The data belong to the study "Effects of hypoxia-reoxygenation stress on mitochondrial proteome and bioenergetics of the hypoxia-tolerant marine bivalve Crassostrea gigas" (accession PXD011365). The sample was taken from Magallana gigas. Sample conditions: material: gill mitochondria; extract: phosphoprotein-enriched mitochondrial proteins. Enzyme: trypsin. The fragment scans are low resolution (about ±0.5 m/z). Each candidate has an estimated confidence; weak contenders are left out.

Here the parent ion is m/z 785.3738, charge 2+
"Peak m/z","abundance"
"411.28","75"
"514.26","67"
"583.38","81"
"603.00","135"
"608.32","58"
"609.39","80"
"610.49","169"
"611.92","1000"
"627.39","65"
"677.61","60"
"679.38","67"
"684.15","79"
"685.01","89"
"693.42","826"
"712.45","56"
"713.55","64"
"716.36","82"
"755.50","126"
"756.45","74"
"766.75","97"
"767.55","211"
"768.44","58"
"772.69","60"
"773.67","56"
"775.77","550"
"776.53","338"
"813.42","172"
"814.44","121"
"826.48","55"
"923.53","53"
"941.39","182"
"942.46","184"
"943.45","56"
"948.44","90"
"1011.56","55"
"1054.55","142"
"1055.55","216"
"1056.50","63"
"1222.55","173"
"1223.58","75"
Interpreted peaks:
- y5, 608.32
- y6, 679.38
- y7, 826.48
- y9, 1011.56
- y11, 1222.55
- y11^2+, 611.92
- y12^2+, 693.42
- y11-H2O^2+, 603.00
- a7, 716.36
- y11 isotope, 1223.58
Rank 1: AIYPNGQFAGDNFR
Match confidence: 90%
Mods: none | Elemental formula: C71H100N20O21 | Monoisotopic mass: 1568.7372 Da | Intensity explained: 40% | Bond coverage: 6 of 13 | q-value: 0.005 | Neutral mass: 1568.733 Da | Order taken from the database: A1-I2, P4-N5, G6-Q7, G10-R14